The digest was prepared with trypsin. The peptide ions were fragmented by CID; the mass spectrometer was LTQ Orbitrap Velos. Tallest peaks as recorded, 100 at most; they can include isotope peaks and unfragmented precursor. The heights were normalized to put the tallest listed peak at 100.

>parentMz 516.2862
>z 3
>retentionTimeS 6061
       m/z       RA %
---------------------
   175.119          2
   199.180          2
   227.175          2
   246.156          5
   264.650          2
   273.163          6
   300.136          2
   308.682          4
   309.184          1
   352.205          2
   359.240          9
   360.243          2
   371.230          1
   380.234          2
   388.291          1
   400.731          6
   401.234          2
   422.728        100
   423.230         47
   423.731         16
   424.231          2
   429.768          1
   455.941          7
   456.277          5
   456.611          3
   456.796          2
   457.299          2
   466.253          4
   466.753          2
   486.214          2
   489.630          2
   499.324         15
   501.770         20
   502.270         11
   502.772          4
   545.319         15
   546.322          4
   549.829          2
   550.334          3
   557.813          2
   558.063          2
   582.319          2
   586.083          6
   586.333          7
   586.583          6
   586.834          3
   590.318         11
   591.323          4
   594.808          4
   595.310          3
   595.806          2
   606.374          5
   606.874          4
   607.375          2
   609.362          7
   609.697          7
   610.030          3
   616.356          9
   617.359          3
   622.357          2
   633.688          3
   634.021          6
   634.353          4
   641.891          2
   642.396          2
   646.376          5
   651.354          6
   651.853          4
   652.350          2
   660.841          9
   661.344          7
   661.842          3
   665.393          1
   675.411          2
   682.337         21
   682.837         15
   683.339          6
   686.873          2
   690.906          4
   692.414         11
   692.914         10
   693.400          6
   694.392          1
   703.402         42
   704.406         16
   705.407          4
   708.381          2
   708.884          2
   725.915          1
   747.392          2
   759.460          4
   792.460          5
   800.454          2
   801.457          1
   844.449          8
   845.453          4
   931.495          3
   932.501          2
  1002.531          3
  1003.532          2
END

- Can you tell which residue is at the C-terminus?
  Arginine (R).

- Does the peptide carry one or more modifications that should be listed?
  No, nothing to report.

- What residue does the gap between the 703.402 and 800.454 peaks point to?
  Gap of 97.052 observed, consistent with residue mass 97.053 for proline (P).

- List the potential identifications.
  LLYEAIPMAWIAR
Conf.: 99%

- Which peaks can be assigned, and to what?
  y_1 at 175.119, a_2 at 199.180, b_2 at 227.175, y_2 at 246.156, y_4-NH3++ at 264.650, y_4++ at 273.163, int(PMA) at 300.136, y_5++ at 308.682, y_5++ isotope at 309.184, y_3 at 359.240, y_3 isotope at 360.243, y_7++ at 422.728, y_7++ isotope at 423.230, y_7++ 2nd isotope at 423.731, y_7++ 3rd isotope at 424.231, int(PMAW) at 486.214, y_4 at 545.319, y_4 isotope at 546.322, b_5 at 590.318, b_5 isotope at 591.323, y_5 at 616.356, y_5 isotope at 617.359, y_11++ at 660.841, y_11++ isotope at 661.344, y_11++ 2nd isotope at 661.842, a_6 at 675.411, b_6 at 703.402, b_6 isotope at 704.406, b_6 2nd isotope at 705.407, y_12-H2O++ at 708.381, y_12-H2O++ isotope at 708.884, y_6 at 747.392, b_7 at 800.454, b_7 isotope at 801.457, y_7 at 844.449, y_7 isotope at 845.453, b_8 at 931.495, b_8 isotope at 932.501, b_9 at 1002.531, b_9 isotope at 1003.532